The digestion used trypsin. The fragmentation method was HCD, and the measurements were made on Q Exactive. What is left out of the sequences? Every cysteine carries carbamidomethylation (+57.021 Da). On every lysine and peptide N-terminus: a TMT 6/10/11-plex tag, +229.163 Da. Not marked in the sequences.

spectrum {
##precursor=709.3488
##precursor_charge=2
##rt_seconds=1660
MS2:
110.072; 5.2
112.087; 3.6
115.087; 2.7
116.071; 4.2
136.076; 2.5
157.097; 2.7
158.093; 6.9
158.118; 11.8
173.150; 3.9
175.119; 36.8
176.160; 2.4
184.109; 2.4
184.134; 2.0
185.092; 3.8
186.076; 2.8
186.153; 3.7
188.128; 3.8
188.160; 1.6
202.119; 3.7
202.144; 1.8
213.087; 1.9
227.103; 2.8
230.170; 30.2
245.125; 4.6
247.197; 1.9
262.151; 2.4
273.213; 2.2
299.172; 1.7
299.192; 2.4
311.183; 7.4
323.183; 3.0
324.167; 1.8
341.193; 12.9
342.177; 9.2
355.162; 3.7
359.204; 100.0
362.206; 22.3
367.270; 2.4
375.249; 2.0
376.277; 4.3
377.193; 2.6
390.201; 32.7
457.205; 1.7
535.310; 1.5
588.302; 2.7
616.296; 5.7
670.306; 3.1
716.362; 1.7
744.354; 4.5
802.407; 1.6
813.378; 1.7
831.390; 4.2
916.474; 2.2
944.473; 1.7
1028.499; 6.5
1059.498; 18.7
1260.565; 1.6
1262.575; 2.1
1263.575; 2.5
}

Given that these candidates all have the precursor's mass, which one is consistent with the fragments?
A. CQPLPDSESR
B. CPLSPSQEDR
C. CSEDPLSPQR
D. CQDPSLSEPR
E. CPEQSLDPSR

E, i.e. CPEQSLDPSR.

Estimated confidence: 99%
Assigned peaks:
175.119 → y1
262.151 → y2
359.204 → y3
802.407 → y7
1028.499 → y9
390.201 → b1
616.296 → b3
744.354 → b4
831.390 → b5
944.473 → b6
1059.498 → b7
158.093 → y1-NH3
245.125 → y2-NH3
341.193 → y3-H2O
342.177 → y3-NH3
457.205 → y4-NH3
813.378 → b5-H2O
362.206 → a1
588.302 → a3
716.362 → a4
916.474 → a6
157.097 → internal-PS-CO
185.092 → internal-PS
213.087 → internal-DP
227.103 → internal-PE
355.162 → internal-PEQ
670.306 → internal-PEQSLD
112.087 → imm(R-NH3)
230.170 → intact tag